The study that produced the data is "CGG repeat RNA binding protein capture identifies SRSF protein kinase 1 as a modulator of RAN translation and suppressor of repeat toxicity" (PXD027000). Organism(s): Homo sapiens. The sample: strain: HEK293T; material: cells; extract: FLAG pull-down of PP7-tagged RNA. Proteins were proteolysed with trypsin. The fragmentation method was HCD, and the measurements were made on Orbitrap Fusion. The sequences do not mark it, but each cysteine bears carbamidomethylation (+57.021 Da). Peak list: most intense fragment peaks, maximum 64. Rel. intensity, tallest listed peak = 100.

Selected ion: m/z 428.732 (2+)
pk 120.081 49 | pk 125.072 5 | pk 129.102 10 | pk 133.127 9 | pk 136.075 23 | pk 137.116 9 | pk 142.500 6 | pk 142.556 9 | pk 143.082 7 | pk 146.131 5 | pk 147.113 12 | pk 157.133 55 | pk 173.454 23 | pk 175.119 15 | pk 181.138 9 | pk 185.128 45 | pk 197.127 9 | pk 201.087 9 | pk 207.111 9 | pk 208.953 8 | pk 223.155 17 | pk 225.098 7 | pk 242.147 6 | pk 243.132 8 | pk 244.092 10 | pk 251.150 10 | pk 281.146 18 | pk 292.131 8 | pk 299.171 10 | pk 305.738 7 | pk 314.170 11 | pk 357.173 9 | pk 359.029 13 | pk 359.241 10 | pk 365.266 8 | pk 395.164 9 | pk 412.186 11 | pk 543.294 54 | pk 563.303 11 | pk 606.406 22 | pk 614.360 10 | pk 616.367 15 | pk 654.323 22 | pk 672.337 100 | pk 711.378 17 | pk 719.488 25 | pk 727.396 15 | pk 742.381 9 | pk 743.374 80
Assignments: 157.133: a2 | 185.128: b2 | 201.087: internal-AE | 243.132: internal-EI | 299.171: y2 | 314.170: b3 | 543.294: y4 | 654.323: b6-H2O | 672.337: b6 | 743.374: y6
Proposed peptides:
- LAEIMNR[+10.0083] 95%
Formula: C29[13C]6H63N7[15N]4O11S
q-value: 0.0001
Measured neutral mass: 855.449 Da